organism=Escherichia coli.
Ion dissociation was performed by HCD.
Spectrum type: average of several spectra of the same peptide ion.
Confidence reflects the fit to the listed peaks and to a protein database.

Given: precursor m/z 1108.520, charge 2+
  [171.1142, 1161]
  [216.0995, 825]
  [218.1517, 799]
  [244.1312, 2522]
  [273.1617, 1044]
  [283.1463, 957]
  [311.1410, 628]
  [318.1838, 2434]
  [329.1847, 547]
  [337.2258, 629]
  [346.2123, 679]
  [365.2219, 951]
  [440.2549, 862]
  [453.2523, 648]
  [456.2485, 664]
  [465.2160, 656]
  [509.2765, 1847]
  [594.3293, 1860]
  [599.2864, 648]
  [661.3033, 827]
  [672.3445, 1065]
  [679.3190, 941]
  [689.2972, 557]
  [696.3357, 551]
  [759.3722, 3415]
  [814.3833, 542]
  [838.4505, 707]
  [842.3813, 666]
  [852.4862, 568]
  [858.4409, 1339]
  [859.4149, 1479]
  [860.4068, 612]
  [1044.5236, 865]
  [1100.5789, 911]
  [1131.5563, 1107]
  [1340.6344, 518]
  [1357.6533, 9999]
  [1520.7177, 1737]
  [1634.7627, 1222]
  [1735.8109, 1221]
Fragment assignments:
ion	m/z
y2 +AK	218.1517
y3 +Q	346.2123
y4 +Y	509.2765
y5 +Y	672.3445
y6 +S	759.3722
y7 +V	858.4409
y8 +W	1044.5236
y9 +S	1131.5563
y11 +PE	1357.6533
y12 +Y	1520.7177
y13 +N	1634.7627
y14 +T	1735.8109
b2 +VA	171.1142
b3 +F	318.1838
b6 +YTN	696.3357
y3-NH3	329.1847
b7-NH3	842.3813
internal-TN	216.0995
internal-FY-CO	283.1463
internal-FY	311.1410
internal-PESWV	599.2864
Peptide call: VAFYTNYPESWVSYYQAK
Estimated probability: 99%
Modified residues: none
Chemical formula: C107H142N22O30
Intensity explained: 66%
Bonds covered: 14 of 17
Residues the ladder does not order: V1-A2, P8-E9, A17-K18